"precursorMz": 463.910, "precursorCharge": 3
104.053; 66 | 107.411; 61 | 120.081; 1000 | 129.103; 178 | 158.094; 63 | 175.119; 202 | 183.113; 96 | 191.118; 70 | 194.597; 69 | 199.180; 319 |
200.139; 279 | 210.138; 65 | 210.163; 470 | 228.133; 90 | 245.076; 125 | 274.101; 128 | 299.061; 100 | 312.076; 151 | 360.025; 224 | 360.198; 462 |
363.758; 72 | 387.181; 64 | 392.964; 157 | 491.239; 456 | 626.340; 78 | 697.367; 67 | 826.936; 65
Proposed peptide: SGEIVGVSGLMGAGR
Chance of being right: 0.90
Elemental formula: C57H100N18O20S
Calculated mass: 1388.7082 Da
Bonds covered: 4 of 14
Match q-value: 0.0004
Organism: Bacillus subtilis
Order not shown by the fragments: S1-E3, I4-L10, G12-G14
Peak annotations:
104.053,imm M
158.094,y1-NH3
175.119,y1
274.101,b3
360.198,y4
491.239,y5

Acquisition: The sample comes from Bacillus subtilis subsp. subtilis str. 168. Sample details: strain: 168. Proteolysis was carried out with trypsin. Acquisition was done on Q Exactive.